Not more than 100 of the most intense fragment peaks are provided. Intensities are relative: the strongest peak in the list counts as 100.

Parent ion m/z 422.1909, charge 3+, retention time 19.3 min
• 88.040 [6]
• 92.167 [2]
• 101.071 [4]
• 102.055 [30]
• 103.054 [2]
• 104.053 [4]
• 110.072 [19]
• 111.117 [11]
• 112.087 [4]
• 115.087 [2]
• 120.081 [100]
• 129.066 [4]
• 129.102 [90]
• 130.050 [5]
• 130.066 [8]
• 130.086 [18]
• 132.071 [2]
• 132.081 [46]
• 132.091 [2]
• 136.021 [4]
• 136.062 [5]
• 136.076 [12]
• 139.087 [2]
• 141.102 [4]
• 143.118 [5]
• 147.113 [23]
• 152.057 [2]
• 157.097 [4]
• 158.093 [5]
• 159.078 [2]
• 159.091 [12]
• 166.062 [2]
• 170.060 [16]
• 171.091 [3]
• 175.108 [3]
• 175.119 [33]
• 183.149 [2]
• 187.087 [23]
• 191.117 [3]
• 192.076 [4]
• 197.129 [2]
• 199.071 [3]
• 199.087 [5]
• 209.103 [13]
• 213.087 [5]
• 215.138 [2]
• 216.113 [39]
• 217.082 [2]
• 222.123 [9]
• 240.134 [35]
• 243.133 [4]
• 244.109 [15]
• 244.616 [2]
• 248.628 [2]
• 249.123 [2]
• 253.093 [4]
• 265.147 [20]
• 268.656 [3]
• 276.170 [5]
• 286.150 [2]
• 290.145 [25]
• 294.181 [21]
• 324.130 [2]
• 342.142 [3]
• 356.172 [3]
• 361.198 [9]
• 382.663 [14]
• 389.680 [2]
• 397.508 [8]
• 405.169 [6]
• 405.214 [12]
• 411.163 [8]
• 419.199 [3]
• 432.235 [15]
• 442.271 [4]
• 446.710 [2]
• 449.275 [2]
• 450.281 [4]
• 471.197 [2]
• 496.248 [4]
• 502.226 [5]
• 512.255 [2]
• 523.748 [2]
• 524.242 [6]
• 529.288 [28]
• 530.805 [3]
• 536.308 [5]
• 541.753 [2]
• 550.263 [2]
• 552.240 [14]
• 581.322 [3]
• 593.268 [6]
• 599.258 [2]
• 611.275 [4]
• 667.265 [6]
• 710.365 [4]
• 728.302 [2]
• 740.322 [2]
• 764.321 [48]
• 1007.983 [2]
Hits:
1. GWEKPDFDDR (0.99)
Molecular formula: C56H77N15O19 | Theoretical neutral mass: 1263.5520 Da | Error: -0.9 ppm | Matched intensity: 36% | Bonds covered: 8 of 9 | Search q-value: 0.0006 | From protein: Sialic acid-specific 9-O-acetylesterase (CCNA_00840, A0A0H3C4Q6) | Position in protein: 254-263 | Organism: Caulobacter vibrioides
Fragment ions:
ion	m/z
D immonium	88.040
E immonium	102.055
R-NH3 immonium	112.087
F immonium	120.081
y1-NH3	158.093
W immonium	159.091
y1	175.119
a2	216.113
b2	244.109
y2	290.145
y6²⁺	382.663
y3	405.169
y7²⁺	446.710
y8-H2O²⁺	502.226
y4	552.240
y5	667.265
y6	764.321
Further peaks fit a co-eluting peptide: FAHDQELEFK [z=3] - y1 147.113, y2 294.181, b3 356.172, b4 471.197, y4 536.308, b5 599.258, b6 728.302

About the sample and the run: Sample organism: Caulobacter vibrioides NA1000. Recorded for this sample: strain: NA1000; material: cells; genotype: wild type; time: exponential phase; medium: PYE; extract: SCX fraction, IMAC phosphopeptide enrichment. The sample was digested using trypsin. Peptides were fragmented with HCD and the spectra were recorded on Q Exactive.